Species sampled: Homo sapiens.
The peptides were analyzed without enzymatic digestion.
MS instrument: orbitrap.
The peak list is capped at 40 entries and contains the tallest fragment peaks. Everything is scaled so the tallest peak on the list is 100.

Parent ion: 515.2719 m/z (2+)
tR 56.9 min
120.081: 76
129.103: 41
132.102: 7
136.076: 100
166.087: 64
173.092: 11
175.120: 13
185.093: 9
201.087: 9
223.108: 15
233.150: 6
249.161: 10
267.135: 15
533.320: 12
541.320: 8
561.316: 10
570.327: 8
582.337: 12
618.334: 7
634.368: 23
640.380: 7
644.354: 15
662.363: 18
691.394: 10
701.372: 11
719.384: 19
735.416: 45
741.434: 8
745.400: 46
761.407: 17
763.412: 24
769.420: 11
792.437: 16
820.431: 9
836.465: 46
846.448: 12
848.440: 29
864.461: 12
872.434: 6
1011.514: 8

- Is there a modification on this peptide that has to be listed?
  Modifications to report: none.

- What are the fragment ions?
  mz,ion
166.087,y1
267.135,y2
561.316,b5
662.363,b6
763.412,b7
864.461,b8
644.354,b6-H2O
745.400,b7-H2O
846.448,b8-H2O
249.161,a2
533.320,a5
634.368,a6
735.416,a7
836.465,a8
173.092,int(AT)
120.081,immonium F
136.076,immonium Y

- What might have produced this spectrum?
  YIRGATTTF
Chance of being right: 99%

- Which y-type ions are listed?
  y1 and y2.

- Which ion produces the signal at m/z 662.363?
  At m/z 662.363: b6, corresponding to the first 6 residues (YIRGAT), charge 1+.

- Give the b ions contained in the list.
  b5, b6, b7 and b8.